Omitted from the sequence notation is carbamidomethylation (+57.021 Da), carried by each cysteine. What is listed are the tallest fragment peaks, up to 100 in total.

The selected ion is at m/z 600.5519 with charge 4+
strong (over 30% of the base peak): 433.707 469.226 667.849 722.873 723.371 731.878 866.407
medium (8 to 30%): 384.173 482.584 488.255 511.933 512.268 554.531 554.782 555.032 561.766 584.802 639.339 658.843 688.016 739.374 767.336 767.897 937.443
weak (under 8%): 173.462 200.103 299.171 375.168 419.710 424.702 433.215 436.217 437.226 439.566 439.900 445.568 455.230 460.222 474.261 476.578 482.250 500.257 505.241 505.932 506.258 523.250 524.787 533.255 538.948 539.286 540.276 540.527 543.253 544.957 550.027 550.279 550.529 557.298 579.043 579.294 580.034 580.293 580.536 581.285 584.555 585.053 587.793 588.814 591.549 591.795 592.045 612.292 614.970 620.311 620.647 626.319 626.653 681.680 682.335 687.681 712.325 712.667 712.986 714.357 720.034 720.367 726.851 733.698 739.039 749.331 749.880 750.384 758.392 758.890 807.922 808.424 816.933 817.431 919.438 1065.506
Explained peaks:
ion	m/z
y13^2	731.878
y12^2	667.849
y13-NH3^2	723.371
b9	866.407
y13-H2O^2	722.873
b8	767.336
y21^4 13C	554.782
y21^4 13C2	555.032
y21^4	554.531
y12-H2O^2	658.843
y11^2	639.339
y19^3 13C	688.016
y14^3 13C	512.268
b10	937.443
y21^3 13C	739.374
y14^3	511.933
y13^3	488.255
precursor-CH4SO^4 13C	584.802
precursor-CH4SO^4 13C2	585.053
y10^2	588.814
y19^3	687.681
y14-NH3^2	758.890
y21^3	739.039
y17^3 13C	626.653
b6	523.250
precursor-CH4SO^4	584.555
y9^2	524.787
y8^2	474.261
y15^2 13C	817.431
y14-H2O^2	758.392
y17^3	626.319
y20^3 13C	720.367
y15^2	816.933
y12^3	445.568
y5-NH3	540.276
y15-NH3^2	808.424
b6-H2O	505.241
b11	1065.506
y15^3	544.957
y20^3	720.034
b18^3	614.970
b5	436.217
internal AQ	200.103
y15-H2O^2	807.922
b8-H2O	749.331
y5	557.298
b10-H2O	919.438
internal VAQ	299.171
Call: SPGPPSPM[+15.9949]VAQGTQTPHRPSTPR
Certainty: 95%
Alternative assignments: none close
Formula: C101H163N33O33S; Bond coverage: 14 of 22; Protein: Protein bassoon (Bsn, O88737); Protein's organism: Mus musculus; Order not fixed by the main ion series: S1-P2, P7-M8, P16-R18, P19-R23

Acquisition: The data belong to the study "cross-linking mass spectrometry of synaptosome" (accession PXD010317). Sample from Mus musculus. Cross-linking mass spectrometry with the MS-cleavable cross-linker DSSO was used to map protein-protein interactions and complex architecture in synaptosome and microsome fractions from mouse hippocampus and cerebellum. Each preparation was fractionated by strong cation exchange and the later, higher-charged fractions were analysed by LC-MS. Recorded for this sample: run type: fraction series; strain: C57BL/6; material: hippocampus; extract: synaptosome fraction; treatment: DSSO cross-linking; fraction: SCX fraction 17. Protein cleavage by trypsin. Mass spectrometer: LTQ Orbitrap Elite. Fragmentation method: CID.